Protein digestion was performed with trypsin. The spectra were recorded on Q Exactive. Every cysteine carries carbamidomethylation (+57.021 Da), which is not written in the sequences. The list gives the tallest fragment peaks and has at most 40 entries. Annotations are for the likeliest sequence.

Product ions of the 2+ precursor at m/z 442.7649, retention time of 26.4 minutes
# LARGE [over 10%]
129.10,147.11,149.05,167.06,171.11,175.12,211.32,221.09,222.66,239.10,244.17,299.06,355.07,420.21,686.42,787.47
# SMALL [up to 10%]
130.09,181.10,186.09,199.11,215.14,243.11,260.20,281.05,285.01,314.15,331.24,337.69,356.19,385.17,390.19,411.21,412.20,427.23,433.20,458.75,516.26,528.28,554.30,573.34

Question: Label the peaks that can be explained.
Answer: y7 (787.47) | y6 (686.42) | a2 (171.11) | y1 (147.11) | y1-H2O (129.10) | y1-NH3 (130.09) | int(LNQA) (427.23) | y5 (573.34) | b2 (199.11) | y3 (331.24) | b2-H2O (181.10) | int(NQA) (314.15) | y2 (260.20) | b5 (554.30)

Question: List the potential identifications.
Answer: PTLNQAIK
Certainty: 99%

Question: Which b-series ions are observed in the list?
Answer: b2 and b5.

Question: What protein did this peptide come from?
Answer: UvrABC system protein B (uvrB, Q57C02), residues 402 to 409.